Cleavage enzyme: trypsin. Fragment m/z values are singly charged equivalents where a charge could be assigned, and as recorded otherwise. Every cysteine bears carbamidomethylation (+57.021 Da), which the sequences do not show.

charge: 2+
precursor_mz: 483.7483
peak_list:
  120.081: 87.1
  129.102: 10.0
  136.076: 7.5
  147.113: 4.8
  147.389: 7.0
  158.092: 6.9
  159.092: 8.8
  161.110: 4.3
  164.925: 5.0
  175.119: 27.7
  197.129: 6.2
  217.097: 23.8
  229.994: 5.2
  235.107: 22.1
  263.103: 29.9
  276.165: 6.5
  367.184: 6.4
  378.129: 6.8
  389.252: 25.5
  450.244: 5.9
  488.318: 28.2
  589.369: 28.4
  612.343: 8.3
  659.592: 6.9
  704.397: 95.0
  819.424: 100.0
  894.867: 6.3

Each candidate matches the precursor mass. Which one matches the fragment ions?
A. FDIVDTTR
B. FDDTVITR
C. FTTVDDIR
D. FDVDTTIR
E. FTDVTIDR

B fits best.

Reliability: 99%
Marked peaks: 175.12: y1, 276.17: y2, 389.25: y3, 488.32: y4, 589.37: y5, 704.40: y6, 819.42: y7, 263.10: b2, 378.13: b3, 158.09: y1-NH3, 235.11: a2, 120.08: imm F